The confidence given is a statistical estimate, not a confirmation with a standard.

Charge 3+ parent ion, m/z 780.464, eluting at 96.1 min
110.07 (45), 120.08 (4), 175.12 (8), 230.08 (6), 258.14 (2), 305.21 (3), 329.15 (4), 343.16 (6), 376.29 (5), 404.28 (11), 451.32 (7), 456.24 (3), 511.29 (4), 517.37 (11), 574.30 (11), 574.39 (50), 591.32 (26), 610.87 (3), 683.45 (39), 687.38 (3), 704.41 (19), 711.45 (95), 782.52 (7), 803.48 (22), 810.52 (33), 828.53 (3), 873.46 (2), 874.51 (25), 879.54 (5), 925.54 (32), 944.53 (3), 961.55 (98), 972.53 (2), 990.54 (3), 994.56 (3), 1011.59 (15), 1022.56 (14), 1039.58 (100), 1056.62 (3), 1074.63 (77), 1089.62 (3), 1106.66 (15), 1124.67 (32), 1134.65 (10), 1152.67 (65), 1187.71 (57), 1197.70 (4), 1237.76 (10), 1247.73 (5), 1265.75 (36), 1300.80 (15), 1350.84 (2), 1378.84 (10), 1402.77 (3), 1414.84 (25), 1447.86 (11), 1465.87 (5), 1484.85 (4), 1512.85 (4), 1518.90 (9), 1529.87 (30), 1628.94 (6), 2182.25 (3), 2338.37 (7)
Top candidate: (+304.21)-VLGHVN(+0.98)NILISAVLPTAFR (0.99)
Formula: C102[13C]7H180N26[15N]2O28
Monoisotopic mass: 2338.3697 Da
Bonds covered: 15 of 18
Protein match: Ganglioside-induced differentiation-associated protein 1 (Gdap1, D4A5X7)
Protein positions: 356-374
Organism: Rattus norvegicus
Precursor neutral mass: 2338.370 Da
Fragment matches: 1039.58 is b7, 961.55 is y9, 711.45 is b4, 1074.63 is y10, 1152.67 is b8, 1187.71 is y11, 574.39 is b3, 110.07 is Imm-H, 683.45 is a4, 1265.75 is b9, 810.52 is b5, 925.54 is b6, 1124.67 is a8, 1529.87 is y14, 591.32 is y5, 874.51 is y8, 1414.84 is y13, 803.48 is y7, 704.41 is y6, 1011.59 is a7, 1300.80 is y12, 1022.56 is b7-17, 574.30 is y5-17, 404.28 is b1, 1447.86 is b11-18, 517.37 is b2, 1378.84 is b10, 1237.76 is a9, 1134.65 is b8-18, 1518.90 is b12-18, 175.12 is y1, 782.52 is a5, 230.08 is internal N(+0.98)N, 1628.94 is y15, 343.16 is internal N(+0.98)NI, 1247.73 is b9-18, 1465.87 is b11, 376.29 is a1, 120.08 is Imm-F, 1512.85 is y14-17, 329.15 is internal VN(+0.98)N, 511.29 is b7-18(2+), 687.38 is y6-17, 1056.62 is y10-18, 305.21 is intact tag, 944.53 is y9-17, 456.24 is internal N(+0.98)NIL, 258.14 is internal SAV, 1350.84 is a10

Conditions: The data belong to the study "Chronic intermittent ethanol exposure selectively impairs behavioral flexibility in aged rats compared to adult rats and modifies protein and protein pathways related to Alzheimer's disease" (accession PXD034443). Organism(s): Rattus norvegicus. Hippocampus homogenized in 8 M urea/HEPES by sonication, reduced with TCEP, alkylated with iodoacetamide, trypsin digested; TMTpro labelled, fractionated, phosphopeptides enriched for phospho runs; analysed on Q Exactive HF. Proteolytic enzyme: trypsin. Acquired on Q Exactive HF.